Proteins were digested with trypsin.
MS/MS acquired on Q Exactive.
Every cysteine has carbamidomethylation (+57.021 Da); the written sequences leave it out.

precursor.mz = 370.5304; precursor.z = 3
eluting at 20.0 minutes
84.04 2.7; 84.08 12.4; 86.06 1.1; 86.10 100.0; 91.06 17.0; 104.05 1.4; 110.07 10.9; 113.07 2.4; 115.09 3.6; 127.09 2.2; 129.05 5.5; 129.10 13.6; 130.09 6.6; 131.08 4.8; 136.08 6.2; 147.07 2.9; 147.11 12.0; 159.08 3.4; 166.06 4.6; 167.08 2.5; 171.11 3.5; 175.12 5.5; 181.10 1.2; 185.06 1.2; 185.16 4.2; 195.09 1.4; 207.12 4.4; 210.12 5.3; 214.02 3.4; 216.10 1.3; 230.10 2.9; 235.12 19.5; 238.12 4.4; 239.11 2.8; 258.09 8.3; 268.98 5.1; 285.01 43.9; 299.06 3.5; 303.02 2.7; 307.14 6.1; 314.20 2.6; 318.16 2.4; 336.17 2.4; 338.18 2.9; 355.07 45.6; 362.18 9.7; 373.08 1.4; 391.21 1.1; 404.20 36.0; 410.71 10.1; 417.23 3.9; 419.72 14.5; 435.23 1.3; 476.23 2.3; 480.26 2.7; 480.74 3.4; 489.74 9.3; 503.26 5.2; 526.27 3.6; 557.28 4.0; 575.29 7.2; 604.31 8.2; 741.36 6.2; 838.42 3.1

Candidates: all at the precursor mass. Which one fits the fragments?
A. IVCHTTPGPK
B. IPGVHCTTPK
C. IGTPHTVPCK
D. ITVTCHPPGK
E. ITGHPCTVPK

C; IGTPHTVPCK.

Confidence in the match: secure, 99%
Peak annotations: 147.11 -> y1 | 307.14 -> y2 | 404.20 -> y3 | 503.26 -> y4 | 604.31 -> y5 | 741.36 -> y6 | 838.42 -> y7 | 419.72 -> y7++ | 171.11 -> b2 | 129.10 -> y1-H2O | 130.09 -> y1-NH3 | 362.18 -> y6-H2O++ | 410.71 -> y7-H2O++ | 489.74 -> y9-H2O++ | 131.08 -> int(GT-CO) | 159.08 -> int(GT) | 207.12 -> int(PH-CO) | 230.10 -> int(PC-CO) | 235.12 -> int(PH) | 239.11 -> int(HT) | 258.09 -> int(PC) | 318.16 -> int(TPH-H2O) | 336.17 -> int(TPH) | 338.18 -> int(HTV) | 435.23 -> int(PHTV) | 84.08 -> imm K-NH3 | 86.10 -> imm L/I | 110.07 -> imm H